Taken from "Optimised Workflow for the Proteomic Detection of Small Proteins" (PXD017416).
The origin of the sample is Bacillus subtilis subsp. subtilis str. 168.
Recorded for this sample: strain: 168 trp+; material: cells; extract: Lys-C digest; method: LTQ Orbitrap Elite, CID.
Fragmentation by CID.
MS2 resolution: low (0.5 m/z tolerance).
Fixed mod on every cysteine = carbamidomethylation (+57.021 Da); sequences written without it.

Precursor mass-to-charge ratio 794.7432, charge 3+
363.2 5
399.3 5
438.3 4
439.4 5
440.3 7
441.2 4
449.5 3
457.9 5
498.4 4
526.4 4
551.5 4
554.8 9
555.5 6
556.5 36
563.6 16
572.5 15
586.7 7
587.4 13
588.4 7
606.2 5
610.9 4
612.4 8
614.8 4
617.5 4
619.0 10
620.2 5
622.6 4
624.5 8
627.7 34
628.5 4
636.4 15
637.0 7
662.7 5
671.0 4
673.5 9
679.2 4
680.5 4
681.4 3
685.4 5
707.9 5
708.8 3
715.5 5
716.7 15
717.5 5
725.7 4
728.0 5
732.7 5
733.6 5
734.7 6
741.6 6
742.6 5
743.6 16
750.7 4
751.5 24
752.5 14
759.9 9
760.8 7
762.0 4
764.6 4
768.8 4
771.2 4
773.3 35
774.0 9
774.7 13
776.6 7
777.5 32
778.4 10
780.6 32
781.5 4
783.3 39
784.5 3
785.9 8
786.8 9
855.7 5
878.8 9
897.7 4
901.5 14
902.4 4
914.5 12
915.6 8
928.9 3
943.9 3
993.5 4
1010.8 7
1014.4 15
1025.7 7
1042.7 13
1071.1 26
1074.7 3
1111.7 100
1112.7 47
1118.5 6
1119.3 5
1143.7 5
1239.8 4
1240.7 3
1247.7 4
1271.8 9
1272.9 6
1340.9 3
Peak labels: y4 (526.4) | y5 (673.5) | y7 (901.5) | y8 (1014.4) | y9 (1111.7) | y9(2+) (556.5) | y10 (1239.8) | y11 (1340.9) | y11(2+) (671.0) | b3 (399.3) | b4 (498.4) | b5 (612.4) | b6 (743.6) | b7 (914.5) | b8 (1042.7) | b9 (1143.7) | b9(2+) (572.5) | b10 (1271.8) | b10(2+) (636.4) | b9-H2O(2+) (563.6) | b10-H2O(2+) (627.7) | y7 13C (902.4) | b7 13C (915.6) | y9 13C (1112.7) | y10 13C (1240.7) | b10 13C (1272.9)
Candidates, best first:
- RLEVNMK(+43.01)QTQPLLDFYSEK (85%)
- another sequence or form (15%)
Formula: C105H168N28O33S; Calculated mass: 2381.2049 Da; Precursor error: +1.2 ppm; Explained intensity: 41%; Bond coverage: 12 of 18; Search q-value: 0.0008; Protein: Adenylate kinase (adk, P16304); Measured neutral mass: 2381.208 Da; Residues whose order the peaks leave open: R1-E3, L13-D14, Y16-K19